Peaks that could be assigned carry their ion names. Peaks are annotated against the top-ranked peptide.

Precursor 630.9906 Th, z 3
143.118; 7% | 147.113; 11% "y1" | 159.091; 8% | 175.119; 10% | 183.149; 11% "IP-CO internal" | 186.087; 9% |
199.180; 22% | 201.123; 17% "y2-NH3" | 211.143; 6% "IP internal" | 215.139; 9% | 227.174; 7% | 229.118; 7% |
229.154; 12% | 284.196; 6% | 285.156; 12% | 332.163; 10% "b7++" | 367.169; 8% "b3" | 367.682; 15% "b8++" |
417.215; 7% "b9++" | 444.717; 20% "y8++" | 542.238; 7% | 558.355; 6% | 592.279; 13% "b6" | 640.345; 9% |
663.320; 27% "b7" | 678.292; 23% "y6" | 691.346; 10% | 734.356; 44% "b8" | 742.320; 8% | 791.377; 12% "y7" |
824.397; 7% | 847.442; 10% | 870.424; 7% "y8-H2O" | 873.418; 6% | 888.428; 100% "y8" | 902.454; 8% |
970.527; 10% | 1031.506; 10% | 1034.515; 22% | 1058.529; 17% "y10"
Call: (carb)-HVSPAGAAVGIPLSEDEAK
Certainty: 0.99
Mods: carbamylation on the N-terminus
Formula: C81H131N23O29
Theoretical neutral mass: 1889.9483 Da
Precursor mass error: +0.9 ppm
Share of listed intensity explained: 61%
Backbone bonds with an ion: 9 of 18
Source protein: Bifunctional purine biosynthesis protein ATIC (ATIC, P31939)
Position in protein: 267-285
Measured neutral mass: 1889.950 Da

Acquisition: Derived from Homo sapiens. The sample: strain: NB4; material: cells; medium: RPMI-1640; method: label-free nanoLC-MS/MS, Q Exactive, Top10 HCD. Cleaved with trypsin. Ions fragmented via HCD.